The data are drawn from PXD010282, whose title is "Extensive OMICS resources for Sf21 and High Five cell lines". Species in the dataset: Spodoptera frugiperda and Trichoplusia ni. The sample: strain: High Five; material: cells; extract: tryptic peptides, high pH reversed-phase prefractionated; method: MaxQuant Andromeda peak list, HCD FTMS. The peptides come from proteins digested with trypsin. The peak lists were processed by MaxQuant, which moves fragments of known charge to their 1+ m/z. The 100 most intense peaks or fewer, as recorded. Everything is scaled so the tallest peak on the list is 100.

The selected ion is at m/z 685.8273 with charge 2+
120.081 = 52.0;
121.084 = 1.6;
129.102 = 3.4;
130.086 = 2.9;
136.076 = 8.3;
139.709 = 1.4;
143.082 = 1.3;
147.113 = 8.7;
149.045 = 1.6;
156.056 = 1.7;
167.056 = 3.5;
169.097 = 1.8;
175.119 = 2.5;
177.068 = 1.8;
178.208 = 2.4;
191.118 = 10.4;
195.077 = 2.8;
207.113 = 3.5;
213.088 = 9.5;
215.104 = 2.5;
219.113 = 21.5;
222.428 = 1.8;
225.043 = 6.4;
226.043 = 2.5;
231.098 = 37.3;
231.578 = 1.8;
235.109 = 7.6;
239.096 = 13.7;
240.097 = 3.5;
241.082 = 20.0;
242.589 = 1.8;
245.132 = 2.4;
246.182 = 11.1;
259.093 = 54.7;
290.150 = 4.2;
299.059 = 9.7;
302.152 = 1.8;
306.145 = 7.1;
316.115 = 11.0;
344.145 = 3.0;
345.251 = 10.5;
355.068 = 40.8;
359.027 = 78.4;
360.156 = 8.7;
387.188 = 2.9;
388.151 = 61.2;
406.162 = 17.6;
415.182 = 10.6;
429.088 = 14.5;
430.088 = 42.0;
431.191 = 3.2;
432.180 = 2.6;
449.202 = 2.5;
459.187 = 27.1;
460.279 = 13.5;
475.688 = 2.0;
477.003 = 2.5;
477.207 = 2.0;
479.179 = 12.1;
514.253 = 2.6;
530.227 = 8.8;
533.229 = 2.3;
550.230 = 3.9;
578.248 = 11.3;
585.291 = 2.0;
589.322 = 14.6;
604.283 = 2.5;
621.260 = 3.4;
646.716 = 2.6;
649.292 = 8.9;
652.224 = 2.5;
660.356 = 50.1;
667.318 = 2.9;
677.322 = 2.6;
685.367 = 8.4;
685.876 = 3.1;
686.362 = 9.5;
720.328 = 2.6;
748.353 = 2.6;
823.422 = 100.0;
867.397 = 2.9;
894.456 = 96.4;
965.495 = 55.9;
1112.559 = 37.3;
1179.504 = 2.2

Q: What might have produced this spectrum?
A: EEFAAYAEDVVK (confidence 99%)

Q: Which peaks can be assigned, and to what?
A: 823.422 (y7+), 894.456 (y8+), 388.151 (b3-H2O+), 965.495 (y9+), 259.093 (b2+), 120.081 (immonium F), 660.356 (y6+), 231.098 (a2+), 1112.559 (y10+), 459.187 (b4-H2O+), 219.113 (int FA), 241.082 (b2-H2O+), 406.162 (b3+), 589.322 (y5+), 460.279 (y4+), 479.179 (int YAED), 246.182 (y2+), 316.115 (int AED), 415.182 (int AEDV), 345.251 (y3+), 191.118 (int FA-CO), 530.227 (b5-H2O+), 147.113 (y1+), 136.076 (immonium Y), 235.109 (int AY), 306.145 (int AAY), 290.150 (int FAA), 207.113 (int AY-CO), 129.102 (y1-H2O+), 344.145 (int EDV), 130.086 (y1-NH3+), 677.322 (prec-NH3++), 215.104 (int DV), 121.084 (immonium F iso1), 143.082 (int AA)

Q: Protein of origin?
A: LOW QUALITY PROTEIN: importin-5-like (LOC113492859, A0A7E5VDK5, Trichoplusia ni), residues 704 to 715; it is shared, with other genes numbering 1.